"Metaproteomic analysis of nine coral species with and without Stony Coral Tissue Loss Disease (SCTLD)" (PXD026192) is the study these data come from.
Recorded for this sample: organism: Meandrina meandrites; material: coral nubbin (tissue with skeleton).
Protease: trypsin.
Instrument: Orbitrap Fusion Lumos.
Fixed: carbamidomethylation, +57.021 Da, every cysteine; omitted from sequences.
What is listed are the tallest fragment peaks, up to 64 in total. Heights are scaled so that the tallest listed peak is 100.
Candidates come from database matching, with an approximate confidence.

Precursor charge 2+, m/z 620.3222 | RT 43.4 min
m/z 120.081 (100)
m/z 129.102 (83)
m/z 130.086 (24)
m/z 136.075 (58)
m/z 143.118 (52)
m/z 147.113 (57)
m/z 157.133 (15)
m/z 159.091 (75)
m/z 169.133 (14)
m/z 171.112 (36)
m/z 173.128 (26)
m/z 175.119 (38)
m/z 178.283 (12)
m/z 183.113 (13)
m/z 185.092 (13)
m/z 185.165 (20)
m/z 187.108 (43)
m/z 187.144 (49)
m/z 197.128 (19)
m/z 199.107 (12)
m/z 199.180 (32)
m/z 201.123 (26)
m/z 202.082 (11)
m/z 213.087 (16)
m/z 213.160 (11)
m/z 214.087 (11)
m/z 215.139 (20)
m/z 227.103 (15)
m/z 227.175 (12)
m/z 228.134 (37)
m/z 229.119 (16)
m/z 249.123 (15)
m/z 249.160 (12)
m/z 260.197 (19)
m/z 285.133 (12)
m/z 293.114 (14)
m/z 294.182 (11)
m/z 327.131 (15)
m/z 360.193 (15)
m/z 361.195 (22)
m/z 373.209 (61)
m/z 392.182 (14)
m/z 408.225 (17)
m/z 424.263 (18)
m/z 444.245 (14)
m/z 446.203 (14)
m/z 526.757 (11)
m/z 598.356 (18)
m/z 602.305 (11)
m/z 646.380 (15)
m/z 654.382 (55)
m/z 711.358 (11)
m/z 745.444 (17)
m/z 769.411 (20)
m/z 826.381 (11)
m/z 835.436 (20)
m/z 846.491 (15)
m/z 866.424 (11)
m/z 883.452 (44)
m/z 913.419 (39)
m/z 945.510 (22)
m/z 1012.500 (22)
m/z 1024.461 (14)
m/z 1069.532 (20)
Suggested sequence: VAWNDPLAPEK
ID confidence: very strong
Competing matches: nothing close
Modified residues: none
Formula: C57H86N14O17
Bond coverage: 7 of 10
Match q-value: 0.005
Neutral mass: 1238.630 Da
Fragment assignments:
129.102  y1-18
130.086  y1-17
143.118  a2
147.113  y1
159.091  imm. W
171.112  b2
327.131  internal NDP
373.209  y3
444.245  y4
526.757  y9-17^2
654.382  y6
769.411  y7
866.424  y8-17
883.452  y8
1069.532  y9